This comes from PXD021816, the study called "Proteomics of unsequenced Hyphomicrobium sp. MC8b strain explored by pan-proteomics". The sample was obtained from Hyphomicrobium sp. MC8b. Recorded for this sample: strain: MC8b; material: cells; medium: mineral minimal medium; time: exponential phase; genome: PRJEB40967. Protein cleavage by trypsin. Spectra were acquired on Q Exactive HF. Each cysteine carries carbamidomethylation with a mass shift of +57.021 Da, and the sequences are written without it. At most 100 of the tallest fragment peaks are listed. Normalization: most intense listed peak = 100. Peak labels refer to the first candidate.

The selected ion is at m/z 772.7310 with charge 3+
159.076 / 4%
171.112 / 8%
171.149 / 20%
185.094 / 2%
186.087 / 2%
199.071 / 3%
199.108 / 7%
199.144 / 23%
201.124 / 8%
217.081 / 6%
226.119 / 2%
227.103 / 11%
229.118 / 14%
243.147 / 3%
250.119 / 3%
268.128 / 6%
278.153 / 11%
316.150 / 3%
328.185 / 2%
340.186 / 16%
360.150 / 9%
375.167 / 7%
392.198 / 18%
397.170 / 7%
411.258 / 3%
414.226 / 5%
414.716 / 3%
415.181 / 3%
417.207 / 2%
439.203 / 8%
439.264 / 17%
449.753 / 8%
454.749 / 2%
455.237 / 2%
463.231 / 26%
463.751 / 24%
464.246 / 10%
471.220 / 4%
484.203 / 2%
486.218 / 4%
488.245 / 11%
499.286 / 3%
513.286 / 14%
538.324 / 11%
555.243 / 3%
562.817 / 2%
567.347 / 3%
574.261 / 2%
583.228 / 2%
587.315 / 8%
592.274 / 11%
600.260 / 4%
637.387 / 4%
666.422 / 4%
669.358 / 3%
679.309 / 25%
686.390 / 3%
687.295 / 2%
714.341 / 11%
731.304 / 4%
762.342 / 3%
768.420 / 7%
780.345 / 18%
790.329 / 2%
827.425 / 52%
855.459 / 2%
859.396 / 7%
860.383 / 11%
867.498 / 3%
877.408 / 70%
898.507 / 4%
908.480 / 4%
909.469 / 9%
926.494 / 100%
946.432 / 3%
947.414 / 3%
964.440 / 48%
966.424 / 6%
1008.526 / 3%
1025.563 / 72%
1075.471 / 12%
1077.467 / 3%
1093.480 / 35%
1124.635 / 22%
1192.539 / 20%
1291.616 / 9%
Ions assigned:
m/z 278.153: y2
m/z 392.198: y3
m/z 463.231: y4
m/z 592.274: y5
m/z 679.309: y6
m/z 877.408: y8
m/z 439.203: y8++
m/z 964.440: y9
m/z 1093.480: y10
m/z 1192.539: y11
m/z 1291.616: y12
m/z 159.076: b2
m/z 360.150: b4
m/z 488.245: b5
m/z 714.341: b7
m/z 827.425: b8
m/z 926.494: b9
m/z 463.751: b9++
m/z 1025.563: b10
m/z 513.286: b10++
m/z 1124.635: b11
m/z 562.817: b11++
m/z 375.167: y3-NH3
m/z 574.261: y5-H2O
m/z 762.342: y7-H2O
m/z 859.396: y8-H2O
m/z 860.383: y8-NH3
m/z 946.432: y9-H2O
m/z 947.414: y9-NH3
m/z 1075.471: y10-H2O
m/z 471.220: b5-NH3
m/z 908.480: b9-H2O
m/z 909.469: b9-NH3
m/z 454.749: b9-H2O++
m/z 455.237: b9-NH3++
m/z 1008.526: b10-NH3
m/z 171.112: internal PT-CO
m/z 171.149: internal VV-CO
m/z 185.094: internal SP
m/z 186.087: internal AN
m/z 199.071: internal ES-H2O
m/z 199.108: internal PT
m/z 199.144: internal VV
m/z 201.124: internal VE-CO
m/z 217.081: internal ES
m/z 227.103: internal PE
m/z 229.118: internal VE
m/z 243.147: internal NK
m/z 316.150: internal VES
m/z 328.185: internal VVE
m/z 340.186: internal PEL
m/z 415.181: internal ESPT
m/z 417.207: internal SSNK
m/z 486.218: internal PTSEA
m/z 538.324: internal PELVV
m/z 600.260: internal PTSEAN
m/z 637.387: internal PELVVV
Assignment: ASSNKPELVVVVESPTSEANMK, probability 0.99
PTMs: none
Elemental formula: C98H166N26O36S
Matched intensity: 85%
Bond coverage: 16 of 21
Neutral mass: 2315.171 Da
Order not fixed by the main ion series: A1-S2, S3-N4, P6-E7, P15-T16, M21-K22